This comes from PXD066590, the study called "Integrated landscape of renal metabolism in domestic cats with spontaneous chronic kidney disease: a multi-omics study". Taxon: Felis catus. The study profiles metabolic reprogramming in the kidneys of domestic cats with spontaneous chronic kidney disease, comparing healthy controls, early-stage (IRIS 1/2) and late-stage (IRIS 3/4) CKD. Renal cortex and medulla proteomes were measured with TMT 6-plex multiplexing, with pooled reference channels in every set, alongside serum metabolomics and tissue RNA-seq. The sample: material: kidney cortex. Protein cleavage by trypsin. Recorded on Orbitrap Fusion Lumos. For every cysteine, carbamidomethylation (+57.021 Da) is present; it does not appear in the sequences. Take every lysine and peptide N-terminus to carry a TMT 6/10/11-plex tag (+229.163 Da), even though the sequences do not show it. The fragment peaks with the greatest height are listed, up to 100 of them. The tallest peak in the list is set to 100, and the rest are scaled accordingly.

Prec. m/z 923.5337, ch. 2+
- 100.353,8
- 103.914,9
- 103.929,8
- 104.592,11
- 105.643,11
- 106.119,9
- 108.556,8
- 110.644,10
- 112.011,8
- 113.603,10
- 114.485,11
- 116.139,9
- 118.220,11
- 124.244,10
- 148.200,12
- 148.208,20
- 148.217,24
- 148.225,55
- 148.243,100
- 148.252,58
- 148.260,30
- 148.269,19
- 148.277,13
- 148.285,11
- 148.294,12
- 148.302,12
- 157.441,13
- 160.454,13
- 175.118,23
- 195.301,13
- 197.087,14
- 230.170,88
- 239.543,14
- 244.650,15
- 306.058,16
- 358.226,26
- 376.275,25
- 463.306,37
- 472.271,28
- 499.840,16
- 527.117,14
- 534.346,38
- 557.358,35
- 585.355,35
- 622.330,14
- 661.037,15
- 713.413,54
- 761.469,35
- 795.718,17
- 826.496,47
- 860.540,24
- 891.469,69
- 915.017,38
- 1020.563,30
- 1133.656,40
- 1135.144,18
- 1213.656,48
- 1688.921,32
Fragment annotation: 376.275 y1 +K, 463.306 y2 +S, 534.346 y3 +A, 761.469 y5 +QV, 860.540 y6 +V, 1020.563 y7 +C, 1133.656 y8 +L, 358.226 b1 +Q, 472.271 b2 +N, 585.355 b3 +L, 713.413 b4 +Q, 826.496 b5 +L, 1213.656 b8 +CVQ, 557.358 a3, 915.017 precursor-NH3^2+, 230.170 whole tag
Candidate sequences:
1) QNLQLCVQVASK (prob. 50%)
2) QNLQICVQVASK (prob. 50%)
Neutral mass: 1845.053 Da